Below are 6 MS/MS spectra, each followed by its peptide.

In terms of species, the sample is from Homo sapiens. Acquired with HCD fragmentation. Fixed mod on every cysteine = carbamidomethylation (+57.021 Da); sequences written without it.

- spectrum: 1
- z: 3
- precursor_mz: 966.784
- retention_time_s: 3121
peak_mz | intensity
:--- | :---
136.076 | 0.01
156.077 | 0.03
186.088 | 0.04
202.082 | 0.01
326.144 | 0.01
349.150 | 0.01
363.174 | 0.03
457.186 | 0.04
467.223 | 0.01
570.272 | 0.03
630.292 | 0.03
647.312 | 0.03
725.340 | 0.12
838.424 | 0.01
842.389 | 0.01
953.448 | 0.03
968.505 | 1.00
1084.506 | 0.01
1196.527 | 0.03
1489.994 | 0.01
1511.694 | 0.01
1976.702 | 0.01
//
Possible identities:
* GQYQGLSQDPNSLSNLDQDLPNNMIH 90%
What each peak is:
725.34 y6
186.09 b2
457.19 internal PNNM
156.08 y1
647.31 b6
953.45 y8
630.29 b6-NH3
363.17 y6^2
570.27 internal PNNMI
1196.53 y10
349.15 b3
838.42 y7
326.14 internal PNN
136.08 Imm-Y

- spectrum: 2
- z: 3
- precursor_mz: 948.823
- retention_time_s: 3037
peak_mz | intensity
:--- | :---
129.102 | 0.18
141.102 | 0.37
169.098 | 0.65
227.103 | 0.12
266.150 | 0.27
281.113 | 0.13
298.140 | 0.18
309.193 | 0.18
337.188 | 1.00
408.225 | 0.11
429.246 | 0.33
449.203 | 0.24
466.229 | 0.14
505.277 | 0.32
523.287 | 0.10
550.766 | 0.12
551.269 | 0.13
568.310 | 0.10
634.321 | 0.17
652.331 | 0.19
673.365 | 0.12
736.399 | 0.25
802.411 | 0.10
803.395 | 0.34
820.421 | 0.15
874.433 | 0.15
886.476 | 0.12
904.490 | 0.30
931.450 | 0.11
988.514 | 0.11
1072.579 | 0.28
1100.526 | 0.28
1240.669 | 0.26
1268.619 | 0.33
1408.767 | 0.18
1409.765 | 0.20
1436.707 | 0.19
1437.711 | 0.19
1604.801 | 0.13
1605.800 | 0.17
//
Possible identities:
* EAAKPAPAPAPAPAPAPAPAPEAPKEPAFD 90%
What each peak is:
337.19 internal PAPA
803.40 y7
1268.62 y12
505.28 internal PAPAPA
904.49 b10
1100.53 y10
1072.58 b12
266.15 internal PAP
1240.67 b14
736.40 b8
449.20 y4
1409.77 b16 iso1
1437.71 y14 iso1
652.33 internal PEAPKE
1436.71 y14
1408.77 b16
298.14 internal APE
1605.80 y16 iso1
874.43 y8
466.23 internal PAPEA
281.11 y2
1604.80 y16
551.27 y10^2 iso1
550.77 y10^2
886.48 b10-H2O
408.23 b9-H2O^2
523.29 internal PEAPK
568.31 b6

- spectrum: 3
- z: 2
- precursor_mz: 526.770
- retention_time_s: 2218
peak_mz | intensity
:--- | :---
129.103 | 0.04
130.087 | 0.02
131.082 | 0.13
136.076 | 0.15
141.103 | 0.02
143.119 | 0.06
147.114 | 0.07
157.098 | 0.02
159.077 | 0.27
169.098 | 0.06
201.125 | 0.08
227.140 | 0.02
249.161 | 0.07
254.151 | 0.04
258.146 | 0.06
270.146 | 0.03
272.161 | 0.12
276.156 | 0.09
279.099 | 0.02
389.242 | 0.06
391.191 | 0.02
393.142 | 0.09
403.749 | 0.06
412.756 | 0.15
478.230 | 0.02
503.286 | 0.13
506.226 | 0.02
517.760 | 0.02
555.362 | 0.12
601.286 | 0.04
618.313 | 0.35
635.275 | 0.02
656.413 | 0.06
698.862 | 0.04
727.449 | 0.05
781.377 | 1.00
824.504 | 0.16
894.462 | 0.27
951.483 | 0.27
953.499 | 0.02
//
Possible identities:
* TGLYDNLEK 99%
What each peak is:
781.38 y6
618.31 y5
159.08 b2
951.48 y8
894.46 y7
136.08 Imm-Y
131.08 a2
503.29 y4
272.16 b3
393.14 internal YDN
276.16 y2
147.11 y1
389.24 y3
258.15 y2-H2O
254.15 b3-H2O
129.10 y1-H2O
601.29 y5-NH3
506.23 internal LYDN
391.19 y6^2
130.09 y1-NH3
279.10 internal YD
517.76 precursor-H2O^2

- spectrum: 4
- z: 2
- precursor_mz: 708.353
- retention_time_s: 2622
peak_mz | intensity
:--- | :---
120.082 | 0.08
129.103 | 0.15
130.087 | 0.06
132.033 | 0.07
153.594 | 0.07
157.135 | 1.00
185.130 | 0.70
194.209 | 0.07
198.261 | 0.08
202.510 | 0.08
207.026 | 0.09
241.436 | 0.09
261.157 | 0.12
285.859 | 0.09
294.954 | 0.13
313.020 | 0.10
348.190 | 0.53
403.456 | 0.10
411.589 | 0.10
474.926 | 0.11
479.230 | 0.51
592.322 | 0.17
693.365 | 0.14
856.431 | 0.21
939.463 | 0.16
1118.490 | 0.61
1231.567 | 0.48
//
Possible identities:
* AILDM[+15.9949]YTLMSNK 99%
What each peak is:
157.14 a2
185.13 b2
1118.49 y9
348.19 y3
479.23 y4
1231.57 y10
856.43 y7
592.32 y5
939.46 y8-CH4SO
129.10 y1-H2O
693.37 y6
261.16 y2
130.09 y1-NH3

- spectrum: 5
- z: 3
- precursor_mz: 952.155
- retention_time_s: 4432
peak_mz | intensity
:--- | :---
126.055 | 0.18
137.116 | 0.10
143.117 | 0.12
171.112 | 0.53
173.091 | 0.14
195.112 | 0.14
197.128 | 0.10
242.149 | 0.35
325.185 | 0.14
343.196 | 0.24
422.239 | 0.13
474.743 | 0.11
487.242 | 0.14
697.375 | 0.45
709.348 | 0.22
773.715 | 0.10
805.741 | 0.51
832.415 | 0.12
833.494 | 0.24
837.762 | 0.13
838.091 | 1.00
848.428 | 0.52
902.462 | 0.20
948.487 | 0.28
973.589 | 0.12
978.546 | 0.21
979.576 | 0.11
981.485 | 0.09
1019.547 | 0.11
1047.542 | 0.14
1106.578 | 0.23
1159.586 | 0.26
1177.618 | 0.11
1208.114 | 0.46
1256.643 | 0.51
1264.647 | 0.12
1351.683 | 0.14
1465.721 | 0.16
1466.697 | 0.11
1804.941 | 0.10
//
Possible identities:
* VAATPPPSTASAPAAVNSSASADKPLSNM[+15.9949]K 90%
What each peak is:
171.11 b2
1256.64 y26^2
1208.11 y25^2
242.15 b3
948.49 y8
1159.59 y24^2
343.20 b4
902.46 y18^2
1465.72 y14
325.19 b4-H2O
422.24 b5-H2O
143.12 a2
474.74 y8^2
981.49 y20^2

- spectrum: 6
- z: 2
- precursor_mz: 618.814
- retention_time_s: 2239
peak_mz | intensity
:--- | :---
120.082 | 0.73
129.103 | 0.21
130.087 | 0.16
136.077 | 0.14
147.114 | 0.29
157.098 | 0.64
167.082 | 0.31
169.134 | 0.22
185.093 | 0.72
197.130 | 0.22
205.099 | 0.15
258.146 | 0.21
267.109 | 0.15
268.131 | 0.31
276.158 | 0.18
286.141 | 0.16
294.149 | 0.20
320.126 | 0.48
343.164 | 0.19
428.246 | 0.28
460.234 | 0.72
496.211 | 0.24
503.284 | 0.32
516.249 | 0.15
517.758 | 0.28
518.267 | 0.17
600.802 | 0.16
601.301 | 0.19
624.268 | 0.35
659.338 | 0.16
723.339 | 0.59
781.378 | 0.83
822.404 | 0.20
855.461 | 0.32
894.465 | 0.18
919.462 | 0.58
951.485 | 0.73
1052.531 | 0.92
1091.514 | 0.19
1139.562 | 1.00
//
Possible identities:
* PSTGLYDNLEK 99%
What each peak is:
1139.56 y10
1052.53 y9
781.38 y6
951.49 y8
185.09 b2
157.10 a2
503.28 y4
167.08 b2-H2O
268.13 b3-H2O
147.11 y1
129.10 y1-H2O
258.15 a3
601.30 b6-H2O
343.16 b4
276.16 y2
894.47 y7
130.09 y1-NH3
286.14 b3
136.08 Imm-Y